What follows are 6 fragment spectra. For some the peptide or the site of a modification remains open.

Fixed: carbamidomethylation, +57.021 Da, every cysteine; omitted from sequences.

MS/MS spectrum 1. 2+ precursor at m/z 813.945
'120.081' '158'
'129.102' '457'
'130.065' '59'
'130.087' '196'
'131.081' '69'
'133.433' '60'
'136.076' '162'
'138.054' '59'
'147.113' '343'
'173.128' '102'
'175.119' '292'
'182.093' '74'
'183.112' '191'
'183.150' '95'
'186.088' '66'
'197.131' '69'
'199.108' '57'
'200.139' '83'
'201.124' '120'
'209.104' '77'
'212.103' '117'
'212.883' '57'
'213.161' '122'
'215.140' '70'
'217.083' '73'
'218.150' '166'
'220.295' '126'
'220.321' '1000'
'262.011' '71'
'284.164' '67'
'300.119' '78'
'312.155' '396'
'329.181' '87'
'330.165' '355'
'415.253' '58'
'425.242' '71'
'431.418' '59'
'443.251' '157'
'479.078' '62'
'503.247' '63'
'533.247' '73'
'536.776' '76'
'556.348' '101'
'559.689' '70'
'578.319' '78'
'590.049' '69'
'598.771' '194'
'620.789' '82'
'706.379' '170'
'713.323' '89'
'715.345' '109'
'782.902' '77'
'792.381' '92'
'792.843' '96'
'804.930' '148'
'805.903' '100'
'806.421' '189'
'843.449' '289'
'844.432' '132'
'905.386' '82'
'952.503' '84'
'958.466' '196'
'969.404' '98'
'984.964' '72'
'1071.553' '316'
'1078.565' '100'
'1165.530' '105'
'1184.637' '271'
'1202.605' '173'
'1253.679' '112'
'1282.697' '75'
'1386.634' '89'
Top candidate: ISEILLDHGAPIQAK + a sodium ion in place of a proton (+21.982 Da) (site open) [fairly high]
Precursor neutral mass: 1625.875 Da
Annotation:
y1-18	129.102
y1-17	130.087
y1	147.113
a2	173.128
b2-18	183.112
y2-18	200.139
b2	201.124
y2	218.150
b3-18	312.155
y3-17	329.181
b3	330.165
a4	415.253
b4-18	425.242
b4	443.251
y5	556.348
parent-18^2	804.930
b7	806.421
y9	958.466
b10	1071.553
y11	1184.637

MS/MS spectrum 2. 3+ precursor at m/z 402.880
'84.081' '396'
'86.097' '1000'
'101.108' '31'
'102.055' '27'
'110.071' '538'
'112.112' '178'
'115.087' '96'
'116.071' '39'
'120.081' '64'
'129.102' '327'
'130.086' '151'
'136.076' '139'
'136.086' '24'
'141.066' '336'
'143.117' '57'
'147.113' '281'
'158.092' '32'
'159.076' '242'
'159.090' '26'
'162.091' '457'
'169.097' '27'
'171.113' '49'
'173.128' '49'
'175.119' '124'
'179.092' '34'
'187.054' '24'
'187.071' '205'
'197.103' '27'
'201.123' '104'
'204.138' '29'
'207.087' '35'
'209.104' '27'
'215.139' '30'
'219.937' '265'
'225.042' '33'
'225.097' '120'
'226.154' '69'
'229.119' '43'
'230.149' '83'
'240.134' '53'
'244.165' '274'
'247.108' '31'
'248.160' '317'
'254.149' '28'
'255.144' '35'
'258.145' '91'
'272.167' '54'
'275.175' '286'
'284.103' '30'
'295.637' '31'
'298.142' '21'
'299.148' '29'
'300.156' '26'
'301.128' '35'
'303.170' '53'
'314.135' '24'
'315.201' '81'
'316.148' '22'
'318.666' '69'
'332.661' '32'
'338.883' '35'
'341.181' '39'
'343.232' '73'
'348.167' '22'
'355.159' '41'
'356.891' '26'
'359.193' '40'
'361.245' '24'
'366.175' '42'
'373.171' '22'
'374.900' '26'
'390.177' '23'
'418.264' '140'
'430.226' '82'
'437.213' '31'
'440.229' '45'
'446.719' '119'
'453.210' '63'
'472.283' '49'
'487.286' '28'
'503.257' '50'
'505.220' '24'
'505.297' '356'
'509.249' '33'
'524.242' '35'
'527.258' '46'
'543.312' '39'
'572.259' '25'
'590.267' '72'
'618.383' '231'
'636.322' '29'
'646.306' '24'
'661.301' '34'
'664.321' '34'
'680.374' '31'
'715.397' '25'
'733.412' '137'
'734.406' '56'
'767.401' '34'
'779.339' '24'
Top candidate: [Delta:H(2)C(2)]-IYHSHIDAPK [fairly high]
Matched intensity: 46%
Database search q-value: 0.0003
Precursor neutral mass: 1205.618 Da
Annotation:
imm. K-17	84.081
imm. L/I	86.097
imm. K	101.108
imm. H	110.071
a1	112.112
y1-18	129.102
y1-17	130.086
imm. Y	136.076
y1	147.113
y2-18	226.154
y2	244.165
a2	275.175
int IDA	300.156
b2	303.170
y3	315.201
b5^2	332.661
int HID	366.175
y4	430.226
int HIDA	437.213
b3	440.229
b7^2	446.719
int SHID	453.210
b4-18	509.249
b4	527.258
y5	543.312
a5	636.322
b5-18	646.306
b5	664.321
y6	680.374
y7	767.401

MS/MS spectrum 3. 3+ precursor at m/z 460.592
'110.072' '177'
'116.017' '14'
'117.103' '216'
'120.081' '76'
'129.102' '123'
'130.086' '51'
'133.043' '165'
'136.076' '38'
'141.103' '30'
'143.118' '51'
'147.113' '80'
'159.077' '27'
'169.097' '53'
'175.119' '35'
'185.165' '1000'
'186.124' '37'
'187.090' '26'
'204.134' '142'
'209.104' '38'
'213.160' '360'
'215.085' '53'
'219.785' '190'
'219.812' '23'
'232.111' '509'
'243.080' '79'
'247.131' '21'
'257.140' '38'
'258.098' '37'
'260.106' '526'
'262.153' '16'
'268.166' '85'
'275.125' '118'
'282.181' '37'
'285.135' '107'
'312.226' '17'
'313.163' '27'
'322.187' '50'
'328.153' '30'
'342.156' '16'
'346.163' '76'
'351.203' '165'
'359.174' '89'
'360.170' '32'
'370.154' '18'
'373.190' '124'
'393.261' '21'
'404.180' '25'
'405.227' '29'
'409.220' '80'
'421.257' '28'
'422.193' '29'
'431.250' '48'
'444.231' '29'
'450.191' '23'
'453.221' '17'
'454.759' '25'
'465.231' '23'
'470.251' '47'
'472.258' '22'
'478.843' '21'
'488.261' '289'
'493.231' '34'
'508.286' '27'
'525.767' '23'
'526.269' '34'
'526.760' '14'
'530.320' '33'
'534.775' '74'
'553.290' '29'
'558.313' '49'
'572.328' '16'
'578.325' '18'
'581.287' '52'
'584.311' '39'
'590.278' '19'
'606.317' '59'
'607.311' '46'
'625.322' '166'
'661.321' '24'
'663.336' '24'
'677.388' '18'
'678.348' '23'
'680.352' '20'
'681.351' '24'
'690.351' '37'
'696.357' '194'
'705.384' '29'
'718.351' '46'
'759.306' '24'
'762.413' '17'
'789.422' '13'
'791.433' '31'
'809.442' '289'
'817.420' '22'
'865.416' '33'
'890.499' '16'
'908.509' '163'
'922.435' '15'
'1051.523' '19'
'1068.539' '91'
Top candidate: VLVCVLAHHFGK [high]
Matched intensity: 72%
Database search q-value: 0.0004
Precursor neutral mass: 1378.754 Da
Annotation:
imm. H	110.072
imm. F	120.081
y1-18	129.102
y1-17	130.086
imm. C(cam)	133.043
y1	147.113
a2	185.165
y2-18	186.124
y2	204.134
int AH	209.104
b2	213.160
int VC-28	232.111
int HH-28	247.131
int HF-28	257.140
int VC	260.106
int HH	275.125
int HF	285.135
b3	312.226
y5^2	313.163
int LAH	322.187
int HFG	342.156
int AHH	346.163
y3	351.203
int VCV	359.174
int LVC	373.190
y7^2	405.227
int VLAH	421.257
int HHF	422.193
int CVLA	444.231
y8^2	454.759
y4-18	470.251
b4	472.258
y4	488.261
int AHHF	493.231
y9^2	534.775
y10^2	584.311
y5	625.322
y6	696.357
y7	809.442
y8	908.509
y9-17	1051.523
y9	1068.539

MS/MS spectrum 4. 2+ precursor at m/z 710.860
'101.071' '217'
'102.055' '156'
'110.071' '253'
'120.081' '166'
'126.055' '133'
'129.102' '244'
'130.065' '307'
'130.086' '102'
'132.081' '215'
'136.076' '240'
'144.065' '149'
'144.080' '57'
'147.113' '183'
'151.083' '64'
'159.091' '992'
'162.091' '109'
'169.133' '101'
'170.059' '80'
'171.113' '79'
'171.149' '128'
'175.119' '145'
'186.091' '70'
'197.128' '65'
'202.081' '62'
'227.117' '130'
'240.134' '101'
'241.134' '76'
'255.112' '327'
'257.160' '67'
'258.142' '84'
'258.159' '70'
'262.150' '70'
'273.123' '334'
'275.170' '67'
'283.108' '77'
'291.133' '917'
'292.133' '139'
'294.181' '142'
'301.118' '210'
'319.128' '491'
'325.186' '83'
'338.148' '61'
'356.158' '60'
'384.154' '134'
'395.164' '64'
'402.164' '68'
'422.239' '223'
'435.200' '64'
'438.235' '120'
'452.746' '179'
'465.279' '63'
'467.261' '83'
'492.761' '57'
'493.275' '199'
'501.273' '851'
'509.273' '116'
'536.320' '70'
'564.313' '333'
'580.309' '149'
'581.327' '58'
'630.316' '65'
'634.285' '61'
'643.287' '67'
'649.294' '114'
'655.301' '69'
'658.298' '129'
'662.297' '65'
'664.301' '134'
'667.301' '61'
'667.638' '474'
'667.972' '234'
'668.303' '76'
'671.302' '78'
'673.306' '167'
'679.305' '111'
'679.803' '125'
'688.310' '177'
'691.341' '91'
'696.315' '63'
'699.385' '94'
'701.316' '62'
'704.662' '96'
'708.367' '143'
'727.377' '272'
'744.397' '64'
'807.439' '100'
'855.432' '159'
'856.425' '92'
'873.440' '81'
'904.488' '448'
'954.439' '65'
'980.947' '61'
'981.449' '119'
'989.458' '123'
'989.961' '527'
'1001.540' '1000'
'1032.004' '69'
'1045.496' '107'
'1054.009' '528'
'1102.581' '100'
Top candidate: [Acetyl]-EFTPPVQAAYQK [medium]
Precursor neutral mass: 1419.705 Da
Annotation:
imm. Q	101.071
imm. E	102.055
imm. F	120.081
y1-18	129.102
y1-17	130.086
imm. Y	136.076
a1	144.065
y1	147.113
y2-18	257.160
y2-17	258.142
y2	275.170
a2	291.133
int PPV	294.181
b2-18	301.118
b2	319.128
int PVQ	325.186
b3-18	402.164
int PPVQ	422.239
y3	438.235
y8^2	452.746
int PVQAA	467.261
y9-17^2	492.761
int PPVQA	493.275
y9^2	501.273
y4	509.273
int PPVQAA	564.313
y5	580.309
y6-17	691.341
y6	708.367
y7	807.439
y8	904.488
y9	1001.540
y10	1102.581

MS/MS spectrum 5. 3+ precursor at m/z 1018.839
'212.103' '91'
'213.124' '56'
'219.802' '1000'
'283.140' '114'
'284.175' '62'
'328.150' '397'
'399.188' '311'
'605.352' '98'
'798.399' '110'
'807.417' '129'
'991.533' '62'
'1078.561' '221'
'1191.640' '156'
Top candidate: [Acetyl]-VADALTNAVAHVDDM[Oxidation]PNALSALSDLHAHK [very low]
Precursor neutral mass: 3053.495 Da
Annotation:
int PN	212.103
b2	213.124
int PNA	283.140
y2	284.175
b3	328.150
b4	399.188
y5	605.352
b8	798.399
y7	807.417
y9	991.533
y10	1078.561
y11	1191.640

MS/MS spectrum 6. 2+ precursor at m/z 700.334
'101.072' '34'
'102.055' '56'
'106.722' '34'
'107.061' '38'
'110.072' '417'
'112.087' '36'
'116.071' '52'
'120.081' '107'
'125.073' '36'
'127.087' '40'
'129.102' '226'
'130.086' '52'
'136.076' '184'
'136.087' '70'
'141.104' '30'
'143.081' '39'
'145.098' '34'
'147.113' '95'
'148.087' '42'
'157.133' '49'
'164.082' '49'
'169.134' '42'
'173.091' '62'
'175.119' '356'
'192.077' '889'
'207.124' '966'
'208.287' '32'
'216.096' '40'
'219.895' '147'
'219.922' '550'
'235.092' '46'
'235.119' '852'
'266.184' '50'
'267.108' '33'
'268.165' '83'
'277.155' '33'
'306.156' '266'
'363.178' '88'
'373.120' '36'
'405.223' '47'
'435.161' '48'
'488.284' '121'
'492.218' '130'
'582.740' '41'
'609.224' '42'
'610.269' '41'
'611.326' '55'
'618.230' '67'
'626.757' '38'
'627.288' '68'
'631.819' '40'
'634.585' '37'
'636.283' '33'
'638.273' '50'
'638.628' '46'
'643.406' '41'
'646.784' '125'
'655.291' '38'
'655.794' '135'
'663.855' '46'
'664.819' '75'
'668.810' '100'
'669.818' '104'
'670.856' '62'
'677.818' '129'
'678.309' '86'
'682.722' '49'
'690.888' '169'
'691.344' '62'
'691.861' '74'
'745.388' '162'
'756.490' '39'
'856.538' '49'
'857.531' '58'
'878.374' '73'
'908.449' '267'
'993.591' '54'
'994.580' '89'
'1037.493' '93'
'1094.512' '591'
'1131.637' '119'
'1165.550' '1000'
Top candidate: KKLEEELEGMR + a calcium ion in place of two protons (+37.947 Da) (site open) [fairly high]
Precursor neutral mass: 1398.653 Da
Annotation:
imm. E	102.055
imm. R-17	112.087
y1	175.119
y2	306.156
y3	363.178
y4	492.218
y10-18^2	627.288
y10^2	636.283
b7	908.449
b8	1037.493
b9	1094.512

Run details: Proteins were subjected to digestion with trypsin. Fragment spectra were generated by HCD and measured on Q Exactive HF.